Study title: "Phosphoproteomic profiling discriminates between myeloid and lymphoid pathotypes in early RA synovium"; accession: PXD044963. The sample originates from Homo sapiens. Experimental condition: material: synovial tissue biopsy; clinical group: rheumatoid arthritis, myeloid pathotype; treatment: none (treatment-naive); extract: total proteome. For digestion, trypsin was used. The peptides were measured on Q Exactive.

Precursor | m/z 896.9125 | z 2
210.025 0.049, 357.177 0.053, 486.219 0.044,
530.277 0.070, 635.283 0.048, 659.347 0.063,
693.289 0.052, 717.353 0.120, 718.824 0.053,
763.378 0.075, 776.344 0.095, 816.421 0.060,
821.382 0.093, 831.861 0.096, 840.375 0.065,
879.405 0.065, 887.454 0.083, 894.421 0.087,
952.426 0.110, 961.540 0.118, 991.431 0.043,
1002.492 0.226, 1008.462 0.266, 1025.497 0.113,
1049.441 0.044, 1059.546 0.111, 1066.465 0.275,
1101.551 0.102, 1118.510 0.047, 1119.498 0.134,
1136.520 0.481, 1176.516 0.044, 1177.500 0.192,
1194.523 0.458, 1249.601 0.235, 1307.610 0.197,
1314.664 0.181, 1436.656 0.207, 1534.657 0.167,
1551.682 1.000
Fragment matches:
y5: 635.283
y6 +K(+58.01): 821.382
y7 +M: 952.426
y8 +N: 1066.465
y9 +Q: 1194.523
y10 +I: 1307.610
y11 +E: 1436.656
y11^2: 718.824
y12 +D: 1551.682
y12^2: 776.344
y13^2 +Q: 840.375
b3 +LQD: 357.177
b4 +E: 486.219
y8-17: 1049.441
y9-18: 1176.516
y9-17: 1177.500
y12-17: 1534.657
y13-17^2: 831.861
Match: LQDEIQNMK(+58.01)EEMAR
How sure: tentative, 60%